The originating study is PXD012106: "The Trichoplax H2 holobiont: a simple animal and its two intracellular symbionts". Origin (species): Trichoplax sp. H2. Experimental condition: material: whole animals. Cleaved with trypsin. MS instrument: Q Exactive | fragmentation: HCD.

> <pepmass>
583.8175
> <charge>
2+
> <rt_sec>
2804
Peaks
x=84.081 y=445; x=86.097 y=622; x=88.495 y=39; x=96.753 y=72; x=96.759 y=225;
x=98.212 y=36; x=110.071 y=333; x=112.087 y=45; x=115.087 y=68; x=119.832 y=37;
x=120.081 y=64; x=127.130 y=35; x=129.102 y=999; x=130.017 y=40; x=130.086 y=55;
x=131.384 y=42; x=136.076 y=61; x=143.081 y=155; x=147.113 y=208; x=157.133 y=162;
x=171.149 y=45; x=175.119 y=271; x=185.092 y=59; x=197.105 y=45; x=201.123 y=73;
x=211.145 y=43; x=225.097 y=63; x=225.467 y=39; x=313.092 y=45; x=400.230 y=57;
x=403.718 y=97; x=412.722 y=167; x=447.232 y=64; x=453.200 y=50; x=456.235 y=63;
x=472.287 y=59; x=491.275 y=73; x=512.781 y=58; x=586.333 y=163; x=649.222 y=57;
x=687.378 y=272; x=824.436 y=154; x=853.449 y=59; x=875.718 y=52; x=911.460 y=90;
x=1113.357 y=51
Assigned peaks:
  86.097 immonium L/I
  110.071 immonium H
  112.087 immonium R-NH3
  115.087 a2
  143.081 b2
  175.119 y1
  201.123 int LS
  225.097 int SH
  403.718 y7-H2O++
  412.722 y7++
  447.232 b9++
  456.235 y8++
  472.287 y4
  512.781 y9++
  586.333 y5
  687.378 y6
  824.436 y7
  911.460 y8
Peptide call: AALSHTNPTVR (confidence 0.99)
Monoisotopic mass: 1165.6204 Da
Protein: TOG domain-containing protein (TRIADDRAFT_51833, B3RL06)
Position in protein: 727-737
Precursor neutral mass: 1165.620 Da
Stretches of unproven order: P8-T9